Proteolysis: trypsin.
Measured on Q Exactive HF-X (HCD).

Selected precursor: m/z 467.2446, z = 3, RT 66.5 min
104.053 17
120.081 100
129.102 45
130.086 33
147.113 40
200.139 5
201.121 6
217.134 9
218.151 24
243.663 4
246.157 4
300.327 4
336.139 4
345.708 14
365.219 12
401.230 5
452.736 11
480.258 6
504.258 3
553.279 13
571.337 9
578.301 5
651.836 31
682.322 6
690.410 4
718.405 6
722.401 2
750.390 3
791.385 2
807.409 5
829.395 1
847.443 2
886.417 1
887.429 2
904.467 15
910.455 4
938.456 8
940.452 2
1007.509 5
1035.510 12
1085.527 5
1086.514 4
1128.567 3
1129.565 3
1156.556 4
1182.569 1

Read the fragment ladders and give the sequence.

Precursor m/z 467.2446 at 3+ works out to 1398.712 Da neutral mass.

Start at 19.018 (water plus a proton) and follow the y series from the C-terminus:
y1 147.113: +128.095 = K
y2 218.151: +71.038 = A
y3 365.219: +147.068 = F
y5 553.279: +188.060 = a gap (could be G + M, or S + T, in either order)
y6 682.322: +129.043 = E
y7 829.395: +147.073 = F
y8 886.417: +57.022 = G
MH+ - last y ion: 513.30 = a gap, left open

b series, read from the N-terminus, starting from a proton (1.007):
b ion 401.230: +400.223 = a gap, left open
b ion 571.337: +170.107 = a gap (could be A + V, or G + L/I, in either order)
b ion 718.405: +147.068 = F
b ion 847.443: +129.038 = E
b ion 904.467: +57.024 = G
b ion 1035.510: +131.043 = M
b ion 1182.569: +147.059 = F
Whole peptide (MH+, less water) minus the last b ion: 199.14 = a gap (could be A + K, in either order)

The complement of y 886.417 lies 113.08 from b 401.230: L/I

Combined: [400.223 Da]LGFEGMFAK. These steps give only the mass of each gap. Each L may be isoleucine.

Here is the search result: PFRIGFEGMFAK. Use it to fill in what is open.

- PFR: calculated 400.222, observed 400.223
Total: 1398.712 Da calculated, 1398.712 Da from the precursor.

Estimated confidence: 99%
Fragment assignments: {"147.113": "y1", "218.151": "y2", "365.219": "y3", "553.279": "y5", "682.322": "y6", "829.395": "y7", "886.417": "y8", "578.301": "y10²⁺", "651.836": "y11²⁺", "401.230": "b3", "201.121": "b3²⁺", "571.337": "b5", "718.405": "b6", "847.443": "b7", "904.467": "b8", "452.736": "b8²⁺", "1035.510": "b9", "1182.569": "b10", "129.102": "y1-H2O", "130.086": "y1-NH3", "200.139": "y2-H2O", "887.429": "b8-NH3", "217.134": "a2", "690.410": "a6", "1007.509": "a9", "336.139": "internal GMF", "104.053": "M immonium", "120.081": "F immonium"}